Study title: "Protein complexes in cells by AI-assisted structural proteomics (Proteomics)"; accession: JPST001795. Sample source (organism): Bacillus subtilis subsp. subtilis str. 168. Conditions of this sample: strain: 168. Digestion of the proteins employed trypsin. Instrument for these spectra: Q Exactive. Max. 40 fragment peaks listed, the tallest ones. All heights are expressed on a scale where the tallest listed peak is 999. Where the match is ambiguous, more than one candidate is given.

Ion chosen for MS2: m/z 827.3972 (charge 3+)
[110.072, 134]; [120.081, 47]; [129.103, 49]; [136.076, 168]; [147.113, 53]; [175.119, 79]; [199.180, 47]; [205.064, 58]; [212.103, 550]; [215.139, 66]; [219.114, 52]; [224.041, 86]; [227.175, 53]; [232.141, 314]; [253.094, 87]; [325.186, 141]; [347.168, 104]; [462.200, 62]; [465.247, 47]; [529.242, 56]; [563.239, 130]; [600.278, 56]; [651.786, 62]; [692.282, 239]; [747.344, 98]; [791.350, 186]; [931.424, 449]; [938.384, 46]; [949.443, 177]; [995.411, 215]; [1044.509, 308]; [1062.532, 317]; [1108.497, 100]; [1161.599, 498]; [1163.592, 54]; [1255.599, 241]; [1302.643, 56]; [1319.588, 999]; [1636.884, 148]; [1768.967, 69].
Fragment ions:
y1 +R	175.119
y2 +G	232.141
y3 +D	347.168
y4 +D	462.200
y5 +T	563.239
y6 +E	692.282
y7 +V	791.350
y8 +M(ox)	938.384
y9 +G	995.411
y10 +L	1108.497
y12 +PN	1319.588
b5	600.278
b6 +F	747.344
b8 +TT	949.443
b9 +L	1062.532
b10 +V	1161.599
y12-64	1255.599
y12-17^2+	651.786
b8-18	931.424
b9-18	1044.509
GM(ox) internal	205.064
PN internal	212.103
TL internal	215.139
PNL internal	325.186
PNLGM(ox) internal	529.242
H immonium	110.072
F immonium	120.081
Y immonium	136.076
Candidates: {"IADYHFTTLVPNLGM(ox)VETDDGR": 0.99}
Molecular formula: C108H166N28O37S | Theoretical neutral mass: 2479.1689 Da | Mass error: +0.3 ppm | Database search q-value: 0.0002 | Protein match: GTPase Obg (obg, P20964) | Residues: 185-206 | Neutral mass: 2479.170 Da